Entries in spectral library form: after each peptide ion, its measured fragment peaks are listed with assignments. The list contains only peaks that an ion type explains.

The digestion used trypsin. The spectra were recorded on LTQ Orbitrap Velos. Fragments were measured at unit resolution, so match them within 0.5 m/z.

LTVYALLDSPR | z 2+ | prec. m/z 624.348
272.26:0.297(y2) 296.26:0.212(b3-H2O)
359.32:0.697(y3) 449.42:0.247(a4)
474.38:1.000(y4) 475.52:0.288(y4 iso1)
477.42:0.239(b4) 517.49:0.311(y9++)
530.42:0.293(b5-H2O) 567.97:0.244(y10++)
587.45:0.954(y5) 615.51:0.907(precursor-H2O++)
643.50:0.414(b6-H2O) 700.53:0.699(y6)
756.56:0.522(b7-H2O) 771.61:0.820(y7)
772.65:0.310(y7 iso1) 774.54:0.540(b7)
775.56:0.243(b7 iso1) 889.58:0.586(b8)
934.56:0.744(y8) 976.62:0.293(b9)
1033.61:0.400(y9)
Confidence in the match: 0.99

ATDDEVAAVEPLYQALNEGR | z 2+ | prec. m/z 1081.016
659.41:0.098(y6) 684.32:0.105(b7-H2O)
702.37:0.101(b7) 755.43:0.134(b8-H2O)
773.36:0.230(b8) 787.43:0.122(y7)
788.45:0.074(y7 iso1) 854.38:0.199(b9-H2O)
855.47:0.098(b9-H2O iso1) 872.38:0.445(b9)
873.41:0.089(b9 iso1) 950.56:0.135(y8)
983.46:0.096(b10-H2O) 1001.38:0.332(b10)
1002.48:0.146(b10 iso1) 1160.60:0.721(y10)
1161.60:0.482(y10 iso1) 1289.63:1.000(y11)
1290.64:0.650(y11 iso1) 1388.75:0.273(y12)
1389.71:0.203(y12 iso1) 1459.80:0.227(y13)
1460.78:0.143(y13 iso1) 1530.86:0.192(y14)
1531.78:0.124(y14 iso1)
Confidence in the match: 0.99

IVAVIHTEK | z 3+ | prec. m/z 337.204
185.15:0.183(a2) 213.12:0.137(b2)
314.34:0.050(y5++) 363.85:0.021(y6++)
399.39:1.000(y7++) 448.93:0.239(y8++)
627.40:0.031(y5) 628.41:0.011(y5 iso1)
Confidence in the match: 0.99